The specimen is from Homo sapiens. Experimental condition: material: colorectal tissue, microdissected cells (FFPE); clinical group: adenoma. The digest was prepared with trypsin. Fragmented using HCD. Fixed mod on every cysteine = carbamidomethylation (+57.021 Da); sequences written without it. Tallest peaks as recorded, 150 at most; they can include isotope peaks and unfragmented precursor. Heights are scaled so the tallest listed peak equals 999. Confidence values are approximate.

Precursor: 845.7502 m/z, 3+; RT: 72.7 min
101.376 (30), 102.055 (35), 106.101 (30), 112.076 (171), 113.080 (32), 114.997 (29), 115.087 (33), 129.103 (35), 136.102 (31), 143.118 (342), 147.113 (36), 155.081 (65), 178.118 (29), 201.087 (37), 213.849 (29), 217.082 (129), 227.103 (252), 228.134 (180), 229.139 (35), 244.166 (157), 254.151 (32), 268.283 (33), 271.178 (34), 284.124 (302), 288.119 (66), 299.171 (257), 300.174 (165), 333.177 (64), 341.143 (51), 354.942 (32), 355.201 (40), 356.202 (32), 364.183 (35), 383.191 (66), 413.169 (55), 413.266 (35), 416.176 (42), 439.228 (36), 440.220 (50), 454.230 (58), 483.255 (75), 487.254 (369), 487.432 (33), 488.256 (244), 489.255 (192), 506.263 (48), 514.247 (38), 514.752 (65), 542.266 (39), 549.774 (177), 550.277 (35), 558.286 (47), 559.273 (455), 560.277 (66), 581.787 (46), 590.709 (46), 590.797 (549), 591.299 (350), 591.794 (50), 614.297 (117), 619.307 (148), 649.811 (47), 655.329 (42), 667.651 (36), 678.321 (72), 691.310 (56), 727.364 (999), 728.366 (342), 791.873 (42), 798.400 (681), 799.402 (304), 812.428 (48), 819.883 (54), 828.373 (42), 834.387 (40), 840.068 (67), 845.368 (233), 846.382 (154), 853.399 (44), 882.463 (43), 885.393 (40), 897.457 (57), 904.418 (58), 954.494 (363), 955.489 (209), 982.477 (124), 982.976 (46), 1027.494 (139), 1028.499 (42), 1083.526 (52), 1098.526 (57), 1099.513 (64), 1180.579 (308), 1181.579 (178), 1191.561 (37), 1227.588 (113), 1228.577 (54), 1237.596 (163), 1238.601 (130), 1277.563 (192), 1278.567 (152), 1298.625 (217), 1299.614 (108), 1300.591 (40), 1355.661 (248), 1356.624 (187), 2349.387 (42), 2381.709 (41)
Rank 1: SEAQKPSEK(ac)AEAGPEGVAPAPEGEK
Est. probability: 0.98
Modified residues: acetylation on K9
Formula: C107H171N29O42
Source protein: Hypoxia up-regulated protein 1 (HYOU1, Q9Y4L1)
Protein positions: 661-685
Protein's organism: Homo sapiens
Measured neutral mass: 2534.229 Da
Residues whose order the peaks leave open: S1-E2, K5-K9, P19-A20, P21-E22, G23-E24
Annotated peaks: y1 = 147.11 | y3 = 333.18 | y5 = 559.27 | y7 = 727.36 | y7(2+) = 364.18 | y8 = 798.40 | y9 = 897.46 | y10 = 954.49 | y11 = 1083.53 | y11(2+) = 542.27 | y12 = 1180.58 | y12(2+) = 590.80 | y13 = 1237.60 | y13(2+) = 619.31 | b2 = 217.08 | b3 = 288.12 | b4 = 416.18 | b9 = 1027.49 | b9(2+) = 514.25 | b10 = 1098.53 | b10(2+) = 549.77 | b11 = 1227.59 | b11(2+) = 614.30 | b12 = 1298.63 | b12(2+) = 649.81 | b13 = 1355.66 | b13(2+) = 678.32 | b16(2+) = 819.88 | y1-18 = 129.10 | y12-18(2+) = 581.79 | p-17(3+) = 840.07 | GP internal = 155.08 | EA internal = 201.09 | PE internal = 227.10 | GVA internal = 228.13 | GPE internal = 284.12 | GPEG internal = 341.14 | PEGV internal = 383.19 | PEGE internal = 413.17 | PEGVA internal = 454.23 | Imm-E = 102.06 | Imm-K(ac) = 143.12 | GVA internal 13C = 229.14 | b10(2+) 13C = 550.28 | y5 13C = 560.28 | y12(2+) 13C = 591.30 | y7 13C = 728.37 | y8 13C = 799.40 | y10 13C = 955.49 | b9 13C = 1028.50 | y12 13C = 1181.58 | y13 13C = 1238.60